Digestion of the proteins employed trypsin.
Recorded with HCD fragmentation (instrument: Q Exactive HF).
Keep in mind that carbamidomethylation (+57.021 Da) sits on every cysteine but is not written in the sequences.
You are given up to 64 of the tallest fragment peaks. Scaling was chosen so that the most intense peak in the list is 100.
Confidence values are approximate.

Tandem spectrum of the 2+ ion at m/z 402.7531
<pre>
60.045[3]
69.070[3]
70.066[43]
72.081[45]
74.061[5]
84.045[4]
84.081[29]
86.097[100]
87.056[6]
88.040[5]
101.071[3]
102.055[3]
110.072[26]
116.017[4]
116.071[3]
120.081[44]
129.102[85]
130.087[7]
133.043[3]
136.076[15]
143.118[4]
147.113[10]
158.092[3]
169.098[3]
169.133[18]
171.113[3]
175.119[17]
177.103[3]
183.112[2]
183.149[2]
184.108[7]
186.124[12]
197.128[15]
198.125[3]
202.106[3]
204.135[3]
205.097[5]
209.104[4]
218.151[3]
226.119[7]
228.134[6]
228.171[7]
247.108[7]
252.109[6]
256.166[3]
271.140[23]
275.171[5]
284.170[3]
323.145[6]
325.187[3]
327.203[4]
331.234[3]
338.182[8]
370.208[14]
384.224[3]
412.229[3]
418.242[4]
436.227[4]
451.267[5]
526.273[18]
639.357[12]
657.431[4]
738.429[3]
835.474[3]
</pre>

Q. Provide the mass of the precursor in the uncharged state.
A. Applying (m/z − 1.00728) × 2 yields 803.492 Da.

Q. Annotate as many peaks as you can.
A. [(147.113, "y1+"), (218.151, "y2+"), (331.234, "y3+"), (657.431, "y7+"), (205.097, "b2+"), (129.102, "y1-H2O+"), (130.087, "y1-NH3+"), (177.103, "a2+"), (228.134, "GAV internal"), (327.203, "GAVV internal"), (72.081, "imm(V)"), (84.081, "imm(K-NH3)"), (86.097, "imm(L/I)"), (120.081, "imm(F)")]

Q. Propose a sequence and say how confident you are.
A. FGAVVIAK, 98%

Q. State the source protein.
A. Plexin-B1 (PLXNB1, O43157), residues 614 to 621.

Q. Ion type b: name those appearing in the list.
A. b2.

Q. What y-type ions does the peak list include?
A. y1, y2, y3 and y7.